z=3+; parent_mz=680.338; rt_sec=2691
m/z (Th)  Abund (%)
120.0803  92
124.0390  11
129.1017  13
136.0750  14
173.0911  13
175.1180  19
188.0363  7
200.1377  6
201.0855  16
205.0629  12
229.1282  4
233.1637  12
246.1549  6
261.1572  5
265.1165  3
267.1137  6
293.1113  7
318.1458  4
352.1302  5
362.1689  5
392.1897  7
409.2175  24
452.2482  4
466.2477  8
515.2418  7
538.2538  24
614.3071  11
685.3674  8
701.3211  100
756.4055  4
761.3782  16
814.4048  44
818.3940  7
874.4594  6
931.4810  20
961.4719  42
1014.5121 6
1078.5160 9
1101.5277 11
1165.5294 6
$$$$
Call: AEAKDVFLGM(+15.99)FLYEYAR
Conf.: almost certain
Calculated monoisotopic mass: 2037.9870 Da
Cleavages seen: 13 of 16
Protein match: Albumin (ALB, P02768)
Precursor neutral mass: 2037.992 Da
Residues the ladder does not order: A1-E2, A3-D5
Annotated peaks: 701.3211 (y(5)), 120.0803 (Imm-F), 814.4048 (y(6)), 961.4719 (y(7)), 538.2538 (y(4)), 409.2175 (y(3)), 931.4810 (b(9)), 175.1180 (y(1)), 201.0855 (b(2)), 761.3782 (b(7)), 136.0750 (Imm-Y), 173.0911 (a(2)), 205.0629 (int. GM(+15.99)), 233.1637 (int. FL-CO), 614.3071 (b(6)), 1101.5277 (y(9)-CH4SO), 1078.5160 (b(10)), 466.2477 (b(9)^2+), 293.1113 (int. YE), 392.1897 (y(3)-NH3), 515.2418 (b(5)), 874.4594 (b(8)), 246.1549 (y(2)), 1165.5294 (y(9)), 200.1377 (int. AK), 352.1302 (int. GM(+15.99)F), 261.1572 (int. FL), 362.1689 (int. DVF), 229.1282 (y(2)-NH3), 318.1458 (int. LGM(+15.99)), 265.1165 (int. YE-CO)

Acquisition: The sample was prepared from Homo sapiens. Recorded for this sample: material: urine; clinical group: healthy; extract: protein fraction (ultrafiltration retentate, digested); fraction: fraction 7-9; method: LC-MS/MS, Q Exactive. Precursor fragmentation: HCD.